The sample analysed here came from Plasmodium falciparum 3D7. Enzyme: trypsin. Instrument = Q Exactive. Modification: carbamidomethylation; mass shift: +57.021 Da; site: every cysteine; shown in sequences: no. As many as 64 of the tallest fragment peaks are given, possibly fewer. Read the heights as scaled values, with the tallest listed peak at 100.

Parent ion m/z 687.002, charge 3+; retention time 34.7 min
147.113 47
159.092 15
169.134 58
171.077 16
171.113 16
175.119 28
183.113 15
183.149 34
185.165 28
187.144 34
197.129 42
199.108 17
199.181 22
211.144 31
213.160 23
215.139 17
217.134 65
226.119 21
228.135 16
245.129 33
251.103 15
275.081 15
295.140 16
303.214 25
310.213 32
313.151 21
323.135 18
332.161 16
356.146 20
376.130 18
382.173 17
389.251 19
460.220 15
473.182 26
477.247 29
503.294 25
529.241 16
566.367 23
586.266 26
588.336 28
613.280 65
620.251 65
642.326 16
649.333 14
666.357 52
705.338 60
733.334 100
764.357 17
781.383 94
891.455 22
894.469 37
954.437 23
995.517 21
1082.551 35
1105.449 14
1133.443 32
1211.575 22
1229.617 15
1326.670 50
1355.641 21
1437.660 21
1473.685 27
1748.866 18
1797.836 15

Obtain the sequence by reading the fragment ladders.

The precursor m/z of 687.002 at charge 3+ translates to a neutral mass of 2057.984 Da.

y series (read from the C-terminus; start 19.018, water plus a proton):
y1 147.113: +128.095 = K
y3 389.251: +242.138 = a gap, perhaps E + L/I, or K + N
y4 503.294: +114.043 = N
y5 666.357: +163.063 = Y
y6 781.383: +115.026 = D
y7 894.469: +113.086 = L/I
y8 995.517: +101.048 = T
y9 1082.551: +87.034 = S
y10 1229.617: +147.066 = F
y11 1326.670: +97.053 = P
Mass difference, last y ion to MH+: 732.32 = a gap, not read here

b fragments, read from the N-terminus, starting with one proton (1.007):
b2 245.129: +244.122 = a gap, perhaps F + P, or L/I + M
b4 460.220: +215.091 = a gap, perhaps N + T, or Q + S
b5 620.251: +160.031 = C(+57.02)
b6 733.334: +113.083 = L/I

Reading, N- to C-terminus: [244.122 Da][215.091 Da]CLPFSTLDYN[242.138 Da]K (unresolved stretches are given as masses). L stands for leucine or isoleucine, which have the same mass.

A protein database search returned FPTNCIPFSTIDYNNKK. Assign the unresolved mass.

The gap of 244.122 is FP, calculated 244.121.
The gap of 215.091 is TN, calculated 215.091.
The gap of 242.138 is NK, calculated 242.138.
Total: 2057.988 Da calculated, 2057.984 Da from the precursor.

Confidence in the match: 99%
Assigned peaks:
  147.113 y1
  217.134 a2
  245.129 b2
  295.140 internal PTN-H2O
  313.151 internal PTN
  332.161 internal PFS
  376.130 internal TNC
  389.251 y3
  460.220 b4
  473.182 internal PTNC
  503.294 y4
  586.266 internal PTNCI
  620.251 b5
  649.333 y5-NH3
  666.357 y5
  705.338 a6
  733.334 b6
  764.357 y6-NH3
  781.383 y6
  894.469 y7
  995.517 y8
  1082.551 y9
  1229.617 y10
  1326.670 y11
  1797.836 y15-NH3